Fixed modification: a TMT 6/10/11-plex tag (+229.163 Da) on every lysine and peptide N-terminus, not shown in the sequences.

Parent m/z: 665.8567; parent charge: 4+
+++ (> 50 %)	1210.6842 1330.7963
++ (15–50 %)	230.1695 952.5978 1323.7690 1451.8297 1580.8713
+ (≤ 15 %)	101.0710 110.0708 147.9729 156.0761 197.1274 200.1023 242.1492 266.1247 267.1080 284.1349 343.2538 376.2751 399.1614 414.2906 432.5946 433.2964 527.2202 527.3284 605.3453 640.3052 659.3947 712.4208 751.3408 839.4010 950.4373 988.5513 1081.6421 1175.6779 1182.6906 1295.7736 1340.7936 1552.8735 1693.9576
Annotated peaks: imm Q = 101.0710, imm H = 110.0708, y_1 = 156.0761, int(QA) = 200.1023, whole tag = 230.1695, int(IQ) = 242.1492, y_2-H2O = 266.1247, y_2-NH3 = 267.1080, y_2 = 284.1349, y_3 = 399.1614, y_4 = 527.2202, y_5 = 640.3052, y_6-NH3 = 751.3408, y_7 = 839.4010, y_8-NH3 = 950.4373, b_4 = 952.5978, b_5 = 1081.6421, a_6 = 1182.6906, b_6 = 1210.6842, a_7 = 1295.7736, b_7 = 1323.7690, b_8 = 1451.8297, a_9 = 1552.8735, b_9 = 1580.8713, b_10 = 1693.9576
Candidate: KLHDEEIQELQAQIQDQH (0.98)
Modifications: only the fixed ones; Chemical formula: C109[13C]8H188N30[15N]2O38; Calculated monoisotopic mass: 2659.3971 Da; Backbone bonds with an ion: 13 of 17; Observed mass: 2659.398 Da; Order not fixed by the main ion series: K1-D4, A12-Q13

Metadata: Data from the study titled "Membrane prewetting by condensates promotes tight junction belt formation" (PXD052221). The sample derives from Canis lupus familiaris. Sample details: strain: MDCK-II. Digested with trypsin. Source instrument: Orbitrap Fusion Lumos.